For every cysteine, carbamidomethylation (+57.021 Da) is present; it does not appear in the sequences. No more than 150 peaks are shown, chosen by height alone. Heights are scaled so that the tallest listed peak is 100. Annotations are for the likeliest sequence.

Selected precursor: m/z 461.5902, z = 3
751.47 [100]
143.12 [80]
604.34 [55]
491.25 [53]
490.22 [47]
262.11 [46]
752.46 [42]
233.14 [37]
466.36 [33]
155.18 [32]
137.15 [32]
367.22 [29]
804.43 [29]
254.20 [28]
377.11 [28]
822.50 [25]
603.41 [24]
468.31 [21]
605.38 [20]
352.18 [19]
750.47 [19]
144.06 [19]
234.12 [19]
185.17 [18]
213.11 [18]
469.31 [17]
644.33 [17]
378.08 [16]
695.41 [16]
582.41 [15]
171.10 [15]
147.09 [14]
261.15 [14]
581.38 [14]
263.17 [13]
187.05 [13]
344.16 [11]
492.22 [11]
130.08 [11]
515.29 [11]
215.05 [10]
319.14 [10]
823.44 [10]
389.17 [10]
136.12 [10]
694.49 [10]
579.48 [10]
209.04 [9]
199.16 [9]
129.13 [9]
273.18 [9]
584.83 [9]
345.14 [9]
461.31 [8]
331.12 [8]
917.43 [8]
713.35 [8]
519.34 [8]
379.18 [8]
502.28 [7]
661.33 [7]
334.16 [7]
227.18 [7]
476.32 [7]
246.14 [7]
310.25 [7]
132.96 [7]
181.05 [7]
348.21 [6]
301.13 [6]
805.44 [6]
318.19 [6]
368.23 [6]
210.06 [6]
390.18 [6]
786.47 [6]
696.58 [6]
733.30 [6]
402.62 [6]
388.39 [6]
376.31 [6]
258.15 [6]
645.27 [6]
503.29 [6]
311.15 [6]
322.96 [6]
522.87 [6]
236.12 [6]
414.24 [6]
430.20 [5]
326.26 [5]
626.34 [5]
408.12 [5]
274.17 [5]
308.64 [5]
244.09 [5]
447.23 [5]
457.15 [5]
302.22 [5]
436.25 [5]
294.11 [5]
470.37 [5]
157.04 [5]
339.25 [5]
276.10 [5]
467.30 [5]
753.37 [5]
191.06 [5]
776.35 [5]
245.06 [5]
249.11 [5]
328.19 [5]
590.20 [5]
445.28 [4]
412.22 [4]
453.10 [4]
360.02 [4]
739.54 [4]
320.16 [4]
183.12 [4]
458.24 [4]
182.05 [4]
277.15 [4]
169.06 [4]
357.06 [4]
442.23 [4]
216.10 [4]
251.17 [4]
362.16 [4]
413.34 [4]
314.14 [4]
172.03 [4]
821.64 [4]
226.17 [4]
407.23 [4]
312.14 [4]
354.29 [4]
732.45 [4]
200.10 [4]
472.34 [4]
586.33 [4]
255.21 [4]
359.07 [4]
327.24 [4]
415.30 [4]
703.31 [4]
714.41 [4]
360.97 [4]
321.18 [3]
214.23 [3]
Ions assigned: 155.18 = y1+, 254.20 = y2+, 367.22 = y3+, 466.36 = y4+, 579.48 = y5+, 739.54 = y6+, 584.83 = y9++, 215.05 = b2+, 352.18 = b3+, 515.29 = b4+, 644.33 = b5+, 804.43 = b6+, 917.43 = b7+, 137.15 = y1-H2O+, 187.05 = a2+, 136.12 = immonium Y, 368.23 = y3+ 13C, 467.30 = y4+ 13C, 645.27 = b5+ 13C, 805.44 = b6+ 13C
Leading candidate: TLHYECIVLVK(+8.01)
Certainty: 0.99
Next best: nothing close
Modified residues: a heavy SILAC label on K11 | Formula: C57[13C]6H103N13[15N]2O17S | Mass error: -2.3 ppm | Bond coverage: 9 of 10 | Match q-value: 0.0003 | Source protein: ADP-sugar pyrophosphatase (NUDT5, Q9UKK9) | Protein's organism: Homo sapiens | Neutral mass: 1381.749 Da | Residues the ladder does not order: T1-L2

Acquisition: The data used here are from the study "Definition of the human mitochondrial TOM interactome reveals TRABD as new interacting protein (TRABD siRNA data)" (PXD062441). Sample organism: Homo sapiens. The sample: strain: HEK293 Flp-In T-REx; material: whole cell lysate; medium: SILAC DMEM high glucose with 10% dialyzed FBS; time: 72 h after siRNA transfection; silac mix: TRABD siRNA versus non-targeting siRNA. Digestion of the proteins employed trypsin. MS2 spectra: HCD, acquired on Orbitrap Ascend. Fragments were measured at unit resolution, so match them within 0.5 m/z.